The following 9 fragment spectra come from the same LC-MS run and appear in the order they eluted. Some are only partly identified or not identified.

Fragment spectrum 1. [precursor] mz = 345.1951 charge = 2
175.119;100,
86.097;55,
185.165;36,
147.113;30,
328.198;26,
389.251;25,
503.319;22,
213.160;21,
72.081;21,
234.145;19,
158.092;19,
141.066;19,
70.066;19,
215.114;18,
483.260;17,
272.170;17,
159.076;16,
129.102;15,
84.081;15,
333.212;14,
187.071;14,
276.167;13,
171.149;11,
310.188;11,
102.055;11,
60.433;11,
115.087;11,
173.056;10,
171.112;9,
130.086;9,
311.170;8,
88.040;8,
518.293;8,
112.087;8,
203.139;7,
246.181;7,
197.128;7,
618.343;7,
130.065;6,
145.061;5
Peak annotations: 147.113 [y1], 234.145 [y2], 333.212 [y3], 503.319 [y5], 618.343 [y6], 187.071 [b2], 129.102 [y1-H2O], 130.086 [y1-NH3], 159.076 [a2], 72.081 [immonium V], 84.081 [immonium K-NH3], 86.097 [immonium L/I], 88.040 [immonium D]
What it could be:
  ADGIVSK	moderate
Measured neutral mass: 688.376 Da

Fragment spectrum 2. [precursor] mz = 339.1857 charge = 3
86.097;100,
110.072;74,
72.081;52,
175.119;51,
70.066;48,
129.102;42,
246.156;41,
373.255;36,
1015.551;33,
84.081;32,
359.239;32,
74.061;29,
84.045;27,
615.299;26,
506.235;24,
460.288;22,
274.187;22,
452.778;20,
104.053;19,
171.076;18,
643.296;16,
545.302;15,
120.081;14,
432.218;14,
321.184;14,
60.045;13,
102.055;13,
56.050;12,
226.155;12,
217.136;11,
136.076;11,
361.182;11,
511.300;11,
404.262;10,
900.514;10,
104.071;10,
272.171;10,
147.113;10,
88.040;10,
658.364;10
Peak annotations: 175.119 [y1], 274.187 [y2], 373.255 [y3], 900.514 [y7], 506.235 [b4], 643.296 [b5], 88.040 [a1], 615.299 [a5], 72.081 [immonium V], 110.072 [immonium H], 136.076 [immonium Y]
What it could be:
  DRYAHVVR	very strong
Elemental formula: C44H70N16O12 | Measured neutral mass: 1014.535 Da

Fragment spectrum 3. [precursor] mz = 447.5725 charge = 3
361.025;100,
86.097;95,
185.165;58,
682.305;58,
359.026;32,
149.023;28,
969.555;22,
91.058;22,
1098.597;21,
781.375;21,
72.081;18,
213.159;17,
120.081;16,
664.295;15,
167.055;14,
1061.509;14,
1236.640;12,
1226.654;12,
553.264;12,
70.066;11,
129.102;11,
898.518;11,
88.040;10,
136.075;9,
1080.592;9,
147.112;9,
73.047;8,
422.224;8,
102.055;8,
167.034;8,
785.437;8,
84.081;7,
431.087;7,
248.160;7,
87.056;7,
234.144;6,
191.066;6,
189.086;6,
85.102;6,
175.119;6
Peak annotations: 175.119 [y1], 785.437 [y6], 898.518 [y7], 969.555 [y8], 1098.597 [y9], 1226.654 [y11], 1080.592 [y9-H2O], 87.056 [a1], 70.066 [immonium P], 86.097 [immonium L/I], 102.055 [immonium E]
What it could be:
  NGAEAITQQRPR	very strong
Elemental formula: C54H93N21O19 | Measured neutral mass: 1339.696 Da

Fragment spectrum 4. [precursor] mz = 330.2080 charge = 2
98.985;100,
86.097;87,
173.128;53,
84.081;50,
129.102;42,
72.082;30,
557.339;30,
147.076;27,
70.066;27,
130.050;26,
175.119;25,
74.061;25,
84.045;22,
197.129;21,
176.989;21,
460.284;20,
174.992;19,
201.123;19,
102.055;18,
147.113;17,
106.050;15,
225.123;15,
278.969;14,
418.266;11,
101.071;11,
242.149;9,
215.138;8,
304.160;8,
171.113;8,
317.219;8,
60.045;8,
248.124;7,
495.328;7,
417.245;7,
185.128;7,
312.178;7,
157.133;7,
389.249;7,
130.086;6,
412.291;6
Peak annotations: none
What it could be: not identified
Measured neutral mass: 658.401 Da

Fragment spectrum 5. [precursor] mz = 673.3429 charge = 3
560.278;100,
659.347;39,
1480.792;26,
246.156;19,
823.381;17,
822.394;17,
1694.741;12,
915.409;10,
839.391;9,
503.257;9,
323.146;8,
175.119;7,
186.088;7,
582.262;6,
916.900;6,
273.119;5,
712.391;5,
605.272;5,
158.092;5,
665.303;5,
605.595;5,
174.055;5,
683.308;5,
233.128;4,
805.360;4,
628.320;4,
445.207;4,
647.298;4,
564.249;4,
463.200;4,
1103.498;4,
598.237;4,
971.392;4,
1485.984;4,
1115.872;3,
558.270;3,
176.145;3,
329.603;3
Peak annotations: none
What it could be: none found
Measured neutral mass: 2017.007 Da

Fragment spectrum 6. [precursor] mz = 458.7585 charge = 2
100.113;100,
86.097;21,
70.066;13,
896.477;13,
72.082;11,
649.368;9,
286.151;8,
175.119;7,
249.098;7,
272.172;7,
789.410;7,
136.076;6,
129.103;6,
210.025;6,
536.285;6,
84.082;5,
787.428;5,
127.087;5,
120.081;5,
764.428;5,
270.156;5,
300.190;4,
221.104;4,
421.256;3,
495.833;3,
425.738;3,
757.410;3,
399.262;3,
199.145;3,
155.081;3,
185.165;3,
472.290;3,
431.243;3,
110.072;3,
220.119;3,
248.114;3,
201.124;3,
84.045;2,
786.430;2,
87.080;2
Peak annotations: 175.119 [y1], 201.124 [b2], 300.190 [b3], 399.262 [b4], 72.082 [immonium V], 86.097 [immonium L/I]
What it could be:
  TVVVDDLR	very weak
Measured neutral mass: 915.502 Da

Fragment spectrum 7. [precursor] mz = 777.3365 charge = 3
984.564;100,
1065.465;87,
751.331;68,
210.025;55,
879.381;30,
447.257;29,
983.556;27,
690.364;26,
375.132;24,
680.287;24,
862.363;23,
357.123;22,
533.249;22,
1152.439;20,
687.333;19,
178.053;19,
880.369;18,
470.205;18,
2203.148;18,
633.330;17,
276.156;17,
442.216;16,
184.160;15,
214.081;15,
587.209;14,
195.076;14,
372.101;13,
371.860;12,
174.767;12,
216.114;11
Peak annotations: 276.156 [y2], 533.249 [y4], 680.287 [y5], 751.331 [y6], 879.381 [y7], 1065.465 [y8], 375.132 [b3], 1152.439 [b10], 862.363 [y7-NH3], 357.123 [b3-H2O], 470.205 [b4-H2O]
What it could be:
  EMNIADYDAELWQAM[Oxidation]EQEK	strong
Elemental formula: C99H148N24O37S2 | Measured neutral mass: 2328.988 Da

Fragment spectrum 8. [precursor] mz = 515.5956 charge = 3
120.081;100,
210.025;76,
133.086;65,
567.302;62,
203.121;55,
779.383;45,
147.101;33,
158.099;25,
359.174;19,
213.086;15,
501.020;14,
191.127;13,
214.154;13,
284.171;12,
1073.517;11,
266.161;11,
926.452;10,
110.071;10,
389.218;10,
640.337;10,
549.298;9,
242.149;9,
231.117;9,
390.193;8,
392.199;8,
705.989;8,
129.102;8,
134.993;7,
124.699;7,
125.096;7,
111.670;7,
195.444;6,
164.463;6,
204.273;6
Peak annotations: 284.171 [y2], 567.302 [y4], 779.383 [y6], 390.193 [y6(2+)], 926.452 [y7], 1073.517 [y8], 231.117 [b2], 359.174 [b3], 129.102 [y1-H2O], 266.161 [y2-H2O], 203.121 [a2], 213.086 [internal-PD], 214.154 [internal-QL-CO], 242.149 [internal-QL], 389.218 [internal-QLF], 110.071 [immonium H], 120.081 [immonium F]
What it could be:
  MVQLFFPDPWHK	very strong
Elemental formula: C76H105N17O16S | Measured neutral mass: 1543.765 Da

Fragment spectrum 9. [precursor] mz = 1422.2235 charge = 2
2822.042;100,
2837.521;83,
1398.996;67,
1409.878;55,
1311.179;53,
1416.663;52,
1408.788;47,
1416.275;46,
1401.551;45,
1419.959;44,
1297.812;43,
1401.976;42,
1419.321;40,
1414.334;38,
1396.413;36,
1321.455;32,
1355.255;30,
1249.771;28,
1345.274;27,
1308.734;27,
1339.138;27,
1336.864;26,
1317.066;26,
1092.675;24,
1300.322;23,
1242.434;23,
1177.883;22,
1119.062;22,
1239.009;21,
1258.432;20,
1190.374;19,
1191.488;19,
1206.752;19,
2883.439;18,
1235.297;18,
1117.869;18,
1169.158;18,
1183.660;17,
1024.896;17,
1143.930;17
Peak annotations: none
What it could be: no reliable match
Measured neutral mass: 2842.432 Da

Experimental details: The digesting enzyme was trypsin. Note that the instrument was Q Exactive Plus.